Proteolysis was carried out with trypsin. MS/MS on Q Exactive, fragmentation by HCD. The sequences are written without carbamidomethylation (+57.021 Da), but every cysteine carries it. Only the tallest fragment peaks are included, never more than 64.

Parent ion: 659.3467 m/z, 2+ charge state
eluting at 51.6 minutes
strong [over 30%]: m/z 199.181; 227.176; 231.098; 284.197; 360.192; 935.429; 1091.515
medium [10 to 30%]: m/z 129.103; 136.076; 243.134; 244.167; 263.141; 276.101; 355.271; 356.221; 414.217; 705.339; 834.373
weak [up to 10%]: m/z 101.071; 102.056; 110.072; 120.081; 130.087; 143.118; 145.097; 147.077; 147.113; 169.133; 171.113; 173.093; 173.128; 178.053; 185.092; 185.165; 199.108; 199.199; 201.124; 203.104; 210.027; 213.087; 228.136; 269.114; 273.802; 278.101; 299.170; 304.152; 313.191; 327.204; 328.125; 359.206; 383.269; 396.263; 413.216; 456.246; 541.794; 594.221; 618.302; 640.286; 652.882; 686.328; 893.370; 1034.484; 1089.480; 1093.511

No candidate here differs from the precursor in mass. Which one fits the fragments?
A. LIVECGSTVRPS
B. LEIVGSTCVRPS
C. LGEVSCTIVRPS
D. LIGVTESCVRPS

D, namely LIGVTESCVRPS. Match counts for b and y ions: 4 for A, 5 for B, 3 for C and 11 for D.

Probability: 0.99
Fragment matches: 203.104 [y2+ +PS] | 359.206 [y3+ +R] | 618.302 [y5+ +CV] | 705.339 [y6+ +S] | 834.373 [y7+ +E] | 935.429 [y8+ +T] | 1034.484 [y9+ +V] | 1091.515 [y10+ +G] | 227.176 [b2+ +LI] | 284.197 [b3+ +G] | 383.269 [b4+ +V] | 185.092 [y2-H2O+] | 199.181 [a2+] | 355.271 [a4+] | 143.118 [int IG-CO] | 171.113 [int IG] | 173.128 [int VT-CO] | 201.124 [int VT] | 213.087 [int TE-H2O] | 231.098 [int TE] | 102.056 [imm E]